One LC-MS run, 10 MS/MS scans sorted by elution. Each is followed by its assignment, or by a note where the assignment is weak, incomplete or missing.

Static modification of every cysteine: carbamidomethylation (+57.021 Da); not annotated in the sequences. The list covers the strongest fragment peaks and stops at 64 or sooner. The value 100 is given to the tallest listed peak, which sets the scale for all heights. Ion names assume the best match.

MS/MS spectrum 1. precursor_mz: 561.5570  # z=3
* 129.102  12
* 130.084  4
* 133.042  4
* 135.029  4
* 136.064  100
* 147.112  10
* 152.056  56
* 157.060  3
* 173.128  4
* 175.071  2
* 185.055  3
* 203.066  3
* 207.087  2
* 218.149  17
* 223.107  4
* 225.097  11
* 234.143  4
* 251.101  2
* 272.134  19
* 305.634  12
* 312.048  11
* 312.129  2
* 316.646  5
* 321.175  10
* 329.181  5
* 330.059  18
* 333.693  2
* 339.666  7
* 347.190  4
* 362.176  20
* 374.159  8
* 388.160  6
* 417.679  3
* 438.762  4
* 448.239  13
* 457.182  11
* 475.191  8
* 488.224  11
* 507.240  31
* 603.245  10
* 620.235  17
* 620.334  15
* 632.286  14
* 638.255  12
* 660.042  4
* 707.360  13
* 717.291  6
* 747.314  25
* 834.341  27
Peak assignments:
147.11 y(1) +K
218.15 y(2) +A
347.19 y(3) +E
448.24 y(4) +T
251.10 b(2) +YS
388.16 b(3) +H
475.19 b(4) +S
638.26 b(5) +Y
129.10 y(1)-H2O
130.08 y(1)-NH3
329.18 y(3)-H2O
632.29 y(6)-H3PO4
316.65 y(6)-H3PO4 2+
747.31 y(7)-H3PO4
374.16 y(7)-H3PO4 2+
834.34 y(8)-H3PO4
417.68 y(8)-H3PO4 2+
457.18 b(4)-H2O
223.11 a(2)
312.13 int. SHS
Candidate: YSHSYLSDS(+79.97)DTEAK (near certain)
Modified residues: phosphorylation on S9 | Calculated monoisotopic mass: 1681.6509 Da | Measured neutral mass: 1681.649 Da | Order taken from the database: Y1-S2, L6-D10

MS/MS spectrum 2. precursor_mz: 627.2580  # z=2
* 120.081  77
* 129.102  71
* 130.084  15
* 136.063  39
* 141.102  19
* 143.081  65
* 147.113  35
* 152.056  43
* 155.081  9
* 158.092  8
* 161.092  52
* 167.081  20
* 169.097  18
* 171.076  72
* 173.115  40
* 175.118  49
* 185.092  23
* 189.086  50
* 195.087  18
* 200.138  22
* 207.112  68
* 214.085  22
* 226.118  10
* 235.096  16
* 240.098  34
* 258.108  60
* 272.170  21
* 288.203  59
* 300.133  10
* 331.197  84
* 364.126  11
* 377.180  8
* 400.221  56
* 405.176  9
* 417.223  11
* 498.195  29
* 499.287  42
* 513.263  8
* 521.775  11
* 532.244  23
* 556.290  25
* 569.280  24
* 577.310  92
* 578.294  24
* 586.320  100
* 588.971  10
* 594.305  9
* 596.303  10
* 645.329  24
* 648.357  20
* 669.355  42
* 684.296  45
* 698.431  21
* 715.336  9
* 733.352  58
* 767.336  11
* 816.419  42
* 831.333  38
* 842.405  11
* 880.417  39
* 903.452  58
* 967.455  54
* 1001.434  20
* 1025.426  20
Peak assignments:
147.11 y(1) +K
331.20 y(3) +PS
498.20 y(4) +S(+79.97)
684.30 y(6) +SV
831.33 y(7) +M(+15.99)
189.09 b(2) +ST
129.10 y(1)-H2O
130.08 y(1)-NH3
400.22 y(4)-H3PO4
499.29 y(5)-H3PO4
586.32 y(6)-H3PO4
733.35 y(7)-H3PO4
767.34 y(7)-CH4SO
880.42 y(8)-H3PO4
967.46 y(9)-H3PO4
1001.43 y(9)-CH4SO
171.08 b(2)-H2O
258.11 b(3)-H2O
405.18 b(4)-H2O
161.09 a(2)
167.08 int. PS-H2O
185.09 int. PS
364.13 int. VS(+79.97)P
120.08 immonium F
Candidate: STSFM(+15.99)SVS(+79.97)PSK (near certain)
Modified residues: oxidation on M5 and phosphorylation on S8 | Calculated monoisotopic mass: 1252.5047 Da | Measured neutral mass: 1252.501 Da | Order taken from the database: S1-T2, S3-F4, S6-V7, P9-S10

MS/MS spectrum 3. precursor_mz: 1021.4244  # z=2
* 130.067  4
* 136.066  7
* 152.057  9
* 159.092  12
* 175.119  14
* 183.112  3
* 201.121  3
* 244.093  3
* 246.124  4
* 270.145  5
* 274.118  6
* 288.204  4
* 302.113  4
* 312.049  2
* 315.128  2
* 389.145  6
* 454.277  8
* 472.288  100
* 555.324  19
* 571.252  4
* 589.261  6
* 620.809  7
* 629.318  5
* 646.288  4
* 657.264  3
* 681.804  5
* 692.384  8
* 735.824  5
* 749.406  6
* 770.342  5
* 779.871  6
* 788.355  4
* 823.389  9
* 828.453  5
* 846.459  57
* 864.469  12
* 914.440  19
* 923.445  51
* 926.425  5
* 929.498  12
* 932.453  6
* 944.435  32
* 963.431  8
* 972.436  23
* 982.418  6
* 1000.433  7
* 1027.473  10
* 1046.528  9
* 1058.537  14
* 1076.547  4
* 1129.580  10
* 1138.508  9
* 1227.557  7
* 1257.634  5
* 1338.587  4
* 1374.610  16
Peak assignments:
175.12 y(1) +R
288.20 y(2) +L
472.29 y(4) +PS
944.44 y(8)
201.12 b(2) +LS
589.26 b(5) +SWD
788.36 b(7) +QA
454.28 y(4)-H2O
555.32 y(5)-H3PO4
692.38 y(6)-H3PO4
749.41 y(7)-H3PO4
846.46 y(8)-H3PO4
926.43 y(8)-H2O
1027.47 y(9)-H3PO4
1227.56 y(11)-H3PO4
735.82 y(13)-H3PO4 2+
183.11 b(2)-H2O
270.15 b(3)-H2O
571.25 b(5)-H2O
770.34 b(7)-H2O
1000.43 b(9)-H3PO4
646.29 b(12)-H3PO4 2+
972.44 prec-H3PO4 2+
244.09 int. DQ
246.12 int. SW-CO
274.12 int. SW
302.11 int. WD
315.13 int. DQA
389.15 int. SWD
159.09 immonium W
Candidate: LSSWDQAET(+79.97)PGHT(+79.97)PSLR (very likely)
Modified residues: phosphorylation on T9 and phosphorylation on T13 | Calculated monoisotopic mass: 2040.8344 Da | Measured neutral mass: 2040.834 Da | Order taken from the database: L1-S2, S3-D5, Q6-A7, E8-T9, P10-T13, P14-S15

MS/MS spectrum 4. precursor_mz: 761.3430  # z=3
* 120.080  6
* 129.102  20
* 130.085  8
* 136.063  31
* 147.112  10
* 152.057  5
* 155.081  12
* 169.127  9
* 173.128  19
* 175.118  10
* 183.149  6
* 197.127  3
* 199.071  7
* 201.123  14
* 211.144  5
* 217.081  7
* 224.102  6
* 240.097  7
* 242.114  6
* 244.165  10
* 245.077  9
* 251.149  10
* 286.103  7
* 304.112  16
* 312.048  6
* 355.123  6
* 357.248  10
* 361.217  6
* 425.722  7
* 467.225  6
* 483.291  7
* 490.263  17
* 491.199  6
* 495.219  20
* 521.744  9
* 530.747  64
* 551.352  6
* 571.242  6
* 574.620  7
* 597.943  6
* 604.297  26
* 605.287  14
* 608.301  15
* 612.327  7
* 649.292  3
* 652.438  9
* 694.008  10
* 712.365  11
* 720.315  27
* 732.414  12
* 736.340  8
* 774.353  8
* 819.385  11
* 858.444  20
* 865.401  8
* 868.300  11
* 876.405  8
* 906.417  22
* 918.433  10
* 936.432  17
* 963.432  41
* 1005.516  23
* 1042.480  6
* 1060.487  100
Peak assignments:
175.12 y(1) +R
361.22 y(3) +VS
490.26 y(4) +E
605.29 y(5) +D
720.32 y(6) +D
819.39 y(7) +V
906.42 y(8) +S
963.43 y(9) +G
1060.49 y(10) +P
530.75 y(10) 2+
201.12 b(2) +SI
868.30 b(8)
1042.48 y(10)-H2O
521.74 y(10)-H2O 2+
173.13 a(2)
155.08 int. PG
217.08 int. DE-CO
224.10 int. PGS-H2O
242.11 int. PGS
245.08 int. DE
Candidate: SISSS(+79.97)NPDLAVAPGSVDDEVSR (toss-up); SISS(+79.97)SNPDLAVAPGSVDDEVSR (long shot); SIS(+79.97)SSNPDLAVAPGSVDDEVSR (long shot)
Measured neutral mass: 2281.007 Da

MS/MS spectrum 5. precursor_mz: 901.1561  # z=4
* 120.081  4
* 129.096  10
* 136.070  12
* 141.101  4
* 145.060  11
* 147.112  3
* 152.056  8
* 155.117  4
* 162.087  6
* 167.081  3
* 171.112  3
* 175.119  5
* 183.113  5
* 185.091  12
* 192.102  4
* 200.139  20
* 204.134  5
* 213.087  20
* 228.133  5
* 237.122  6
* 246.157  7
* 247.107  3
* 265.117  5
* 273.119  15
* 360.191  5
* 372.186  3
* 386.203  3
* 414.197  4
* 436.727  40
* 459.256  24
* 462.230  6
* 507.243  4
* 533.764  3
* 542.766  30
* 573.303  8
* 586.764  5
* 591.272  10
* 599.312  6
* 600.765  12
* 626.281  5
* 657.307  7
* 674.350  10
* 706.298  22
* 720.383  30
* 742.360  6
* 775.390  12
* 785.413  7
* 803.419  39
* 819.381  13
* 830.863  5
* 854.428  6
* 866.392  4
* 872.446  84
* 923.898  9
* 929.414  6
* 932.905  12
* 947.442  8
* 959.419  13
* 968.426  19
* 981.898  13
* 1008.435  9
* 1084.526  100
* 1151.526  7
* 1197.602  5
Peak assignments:
147.11 y(1) +K
204.13 y(2) +G
459.26 y(5) +PSA
573.30 y(6) +N
674.35 y(7) +T
775.39 y(8) +T
872.45 y(9) +P
436.73 y(9) 2+
1084.53 y(11) +PD
542.77 y(11) 2+
1197.60 y(12) +L
599.31 y(12) 2+
265.12 b(2) +YT
507.24 b(4) +LE
1151.53 b(10)
981.90 b(17) 2+
854.43 y(9)-H2O
533.76 y(11)-H2O 2+
247.11 b(2)-H2O
360.19 b(3)-H2O
932.91 b(17)-H3PO4 2+
968.43 b(18)-H3PO4 2+
237.12 a(2)
145.06 int. GS
167.08 int. PS-H2O
171.11 int. AV
185.09 int. PS
213.09 int. PD
273.12 int. SGQ
372.19 int. ENK
386.20 int. SGQL
414.20 int. PTTN
626.28 int. PDPTTN
Candidate: YTLENKEEGSLS(+79.97)DTEADAVSGQLPDPTTNPSAGK (toss-up); YTLENKEEGSLSDT(+79.97)EADAVSGQLPDPTTNPSAGK (long shot); YTLENKEEGS(+79.97)LSDTEADAVSGQLPDPTTNPSAGK (long shot)
Measured neutral mass: 3600.595 Da

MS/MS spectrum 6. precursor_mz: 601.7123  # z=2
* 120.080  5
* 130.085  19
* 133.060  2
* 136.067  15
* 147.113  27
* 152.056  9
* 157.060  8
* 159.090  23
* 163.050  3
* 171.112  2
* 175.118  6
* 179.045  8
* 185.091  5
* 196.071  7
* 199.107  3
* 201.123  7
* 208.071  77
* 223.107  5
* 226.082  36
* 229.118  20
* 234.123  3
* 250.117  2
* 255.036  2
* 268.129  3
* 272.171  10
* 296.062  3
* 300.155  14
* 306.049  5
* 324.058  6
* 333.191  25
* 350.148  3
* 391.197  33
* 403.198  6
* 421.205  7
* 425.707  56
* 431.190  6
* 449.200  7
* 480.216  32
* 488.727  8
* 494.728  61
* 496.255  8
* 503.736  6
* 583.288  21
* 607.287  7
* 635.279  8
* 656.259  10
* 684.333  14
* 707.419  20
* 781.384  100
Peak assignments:
147.11 y(1) +K
333.19 y(2) +W
496.26 y(3) +Y
583.29 y(4) +S
684.33 y(5) +T
781.38 y(6) +P
391.20 y(6) 2+
255.04 b(2) +S(+79.97)S
130.09 y(1)-NH3
425.71 y(7)-H3PO4 2+
157.06 b(2)-H3PO4
324.06 b(3)-H3PO4
171.11 int. PT-CO
199.11 int. PT
350.15 int. YW
449.20 int. PTSY
635.28 int. PTSYW
159.09 immonium W
Candidate: S(+79.97)SS(+79.97)PTSYWK (likely); SS(+79.97)S(+79.97)PTSYWK (long shot)
Measured neutral mass: 1201.410 Da

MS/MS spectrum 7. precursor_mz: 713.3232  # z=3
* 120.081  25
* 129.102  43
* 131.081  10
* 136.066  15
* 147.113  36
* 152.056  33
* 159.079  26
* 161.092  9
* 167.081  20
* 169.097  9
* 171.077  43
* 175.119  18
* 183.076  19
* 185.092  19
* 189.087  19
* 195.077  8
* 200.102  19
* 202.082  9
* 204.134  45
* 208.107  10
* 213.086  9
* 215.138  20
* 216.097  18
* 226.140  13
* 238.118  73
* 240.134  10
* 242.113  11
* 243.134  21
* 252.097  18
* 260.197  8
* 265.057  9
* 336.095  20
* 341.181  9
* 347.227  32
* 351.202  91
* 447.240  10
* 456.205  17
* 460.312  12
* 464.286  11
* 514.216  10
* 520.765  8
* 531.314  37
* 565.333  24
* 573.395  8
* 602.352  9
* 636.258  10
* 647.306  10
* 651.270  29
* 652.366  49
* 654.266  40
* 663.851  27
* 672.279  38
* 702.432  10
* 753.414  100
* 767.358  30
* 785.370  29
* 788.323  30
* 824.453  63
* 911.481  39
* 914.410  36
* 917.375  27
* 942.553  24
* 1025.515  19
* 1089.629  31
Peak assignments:
147.11 y(1) +K
204.13 y(2) +G
351.20 y(3) +F
464.29 y(4) +I
565.33 y(5) +T
652.37 y(6) +S
753.41 y(7) +T
824.45 y(8) +A
911.48 y(9) +S
1025.52 y(10) +N
159.08 b(2) +GT
129.10 y(1)-H2O
447.24 y(9)-H2O 2+
341.18 b(4)-H3PO4
456.21 b(5)-H3PO4
672.28 b(7)-H3PO4
785.37 b(8)-H3PO4
914.41 b(9)-H3PO4
131.08 a(2)
161.09 int. TS-CO
171.08 int. TS-H2O
189.09 int. TS
202.08 int. NS
215.14 int. TL
216.10 int. TN
243.13 int. EI
120.08 immonium F
Candidate: GTLS(+79.97)DSEIETNSATSTIFGK (likely); GTLSDS(+79.97)EIETNSATSTIFGK (long shot); GT(+79.97)LSDSEIETNSATSTIFGK (long shot)
Measured neutral mass: 2136.948 Da

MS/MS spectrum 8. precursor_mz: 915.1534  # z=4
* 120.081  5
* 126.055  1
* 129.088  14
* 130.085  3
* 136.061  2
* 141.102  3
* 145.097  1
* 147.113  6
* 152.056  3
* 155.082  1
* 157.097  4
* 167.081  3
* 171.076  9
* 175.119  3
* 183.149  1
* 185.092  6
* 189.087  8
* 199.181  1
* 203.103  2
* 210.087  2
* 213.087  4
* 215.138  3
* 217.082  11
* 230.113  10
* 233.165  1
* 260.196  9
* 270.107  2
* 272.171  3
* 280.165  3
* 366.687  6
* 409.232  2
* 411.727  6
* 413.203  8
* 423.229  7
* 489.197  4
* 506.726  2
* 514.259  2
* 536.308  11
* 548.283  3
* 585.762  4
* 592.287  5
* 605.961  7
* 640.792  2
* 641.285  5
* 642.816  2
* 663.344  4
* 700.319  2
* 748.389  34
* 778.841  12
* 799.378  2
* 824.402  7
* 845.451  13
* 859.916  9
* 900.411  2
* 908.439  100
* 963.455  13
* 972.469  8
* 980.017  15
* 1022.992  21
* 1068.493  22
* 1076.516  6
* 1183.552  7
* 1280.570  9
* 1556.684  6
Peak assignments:
147.11 y(1) +K
260.20 y(2) +I
536.31 y(4) +FE
748.39 y(6) +PD
824.40 y(13) 2+
859.92 y(14) 2+ +A
908.44 y(15) 2+ +P
605.96 y(15) 3+
972.47 y(16) 2+ +Q
1022.99 y(17) 2+ +T
217.08 b(2) +TD
130.09 y(1)-NH3
963.46 y(16)-H2O 2+
189.09 a(2)
157.10 int. PS-CO
167.08 int. PS-H2O
185.09 int. PS
213.09 int. DP
230.11 int. TQ
413.20 int. DPSL
489.20 int. PDFE
514.26 int. LRED
663.34 int. PSLDLH
120.08 immonium F
Candidate: TDPSLDLHS(+79.97)LSS(+79.97)AETQPAQEELREDPDFEIK (long shot); TDPSLDLHS(+79.97)LS(+79.97)SAETQPAQEELREDPDFEIK (long shot); TDPSLDLHSLS(+79.97)S(+79.97)AETQPAQEELREDPDFEIK (long shot); TDPS(+79.97)LDLHSLS(+79.97)SAETQPAQEELREDPDFEIK (long shot)
Measured neutral mass: 3656.584 Da

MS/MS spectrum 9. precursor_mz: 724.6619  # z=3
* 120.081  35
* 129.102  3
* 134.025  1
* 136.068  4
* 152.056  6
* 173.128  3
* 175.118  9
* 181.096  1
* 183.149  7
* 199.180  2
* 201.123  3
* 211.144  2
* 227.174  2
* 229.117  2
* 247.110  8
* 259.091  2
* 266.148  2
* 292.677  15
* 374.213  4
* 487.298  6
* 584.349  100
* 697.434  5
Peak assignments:
175.12 y(1) +R
374.21 y(3) +AQ
487.30 y(4) +L
584.35 y(5) +P
292.68 y(5) 2+
697.43 y(6) +I
227.17 b(2) +LL
199.18 a(2)
173.13 int. LS-CO
183.15 int. IP-CO
201.12 int. LS
211.14 int. IP
259.09 int. EE
120.08 immonium F
Candidate: LLSSES(+79.97)EDEEEFIPLAQR (long shot); LLS(+79.97)SESEDEEEFIPLAQR (long shot); LLSS(+79.97)ESEDEEEFIPLAQR (long shot)
Measured neutral mass: 2170.964 Da

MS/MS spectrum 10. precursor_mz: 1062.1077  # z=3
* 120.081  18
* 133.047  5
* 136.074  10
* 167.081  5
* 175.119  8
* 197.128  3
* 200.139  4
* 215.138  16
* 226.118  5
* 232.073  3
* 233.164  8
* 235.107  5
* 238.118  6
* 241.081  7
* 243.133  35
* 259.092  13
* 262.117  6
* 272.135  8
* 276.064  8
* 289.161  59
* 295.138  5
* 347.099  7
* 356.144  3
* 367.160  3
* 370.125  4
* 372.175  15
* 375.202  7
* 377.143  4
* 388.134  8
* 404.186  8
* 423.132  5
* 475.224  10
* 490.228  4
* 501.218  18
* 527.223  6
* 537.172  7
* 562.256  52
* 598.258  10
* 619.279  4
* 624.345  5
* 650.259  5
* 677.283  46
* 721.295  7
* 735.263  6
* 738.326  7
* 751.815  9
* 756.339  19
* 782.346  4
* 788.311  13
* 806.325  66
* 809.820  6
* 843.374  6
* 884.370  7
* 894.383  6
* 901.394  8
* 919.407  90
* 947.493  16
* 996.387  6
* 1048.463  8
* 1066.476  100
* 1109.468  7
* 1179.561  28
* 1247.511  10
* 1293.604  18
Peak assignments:
175.12 y(1) +R
289.16 y(2) +N
404.19 y(3) +D
475.22 y(4) +A
238.12 y(4) 2+
562.26 y(5) +S
677.28 y(6) +D
806.33 y(7) +E
919.41 y(8) +L
1066.48 y(9) +F
1179.56 y(10) +L
1293.60 y(11) +N
243.13 b(2) +LE
372.18 b(3) +E
501.22 b(4) +E
756.34 b(7) +PSA
843.37 b(8) +S
272.14 y(2)-NH3
788.31 y(7)-H2O
901.39 y(8)-H2O
1048.46 y(9)-H2O
738.33 b(7)-H2O
215.14 a(2)
226.12 int. PQ
232.07 int. AC
235.11 int. YA
241.08 int. EE-H2O
259.09 int. EE
262.12 int. FN
276.06 int. CD
347.10 int. ACD
356.14 int. EEP
370.13 int. EEE-H2O
375.20 int. FNL
377.14 int. DFN
388.13 int. EEE
423.13 int. CDF
490.23 int. DFNL
537.17 int. CDFN
120.08 immonium F
136.07 immonium Y
Candidate: LEEEPSASS(+79.97)PQYACDFNLFLEDSADNR (likely); LEEEPSASSPQY(+79.97)ACDFNLFLEDSADNR (long shot)
Measured neutral mass: 3183.301 Da

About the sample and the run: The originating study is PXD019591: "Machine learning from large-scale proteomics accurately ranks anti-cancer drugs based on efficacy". The sample was obtained from Homo sapiens. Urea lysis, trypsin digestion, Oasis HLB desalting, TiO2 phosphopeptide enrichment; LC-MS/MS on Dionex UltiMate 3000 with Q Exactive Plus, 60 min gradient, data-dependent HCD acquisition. The sample: material: cancer cell line. Digest: trypsin. For these measurements the instrument was Q Exactive Plus.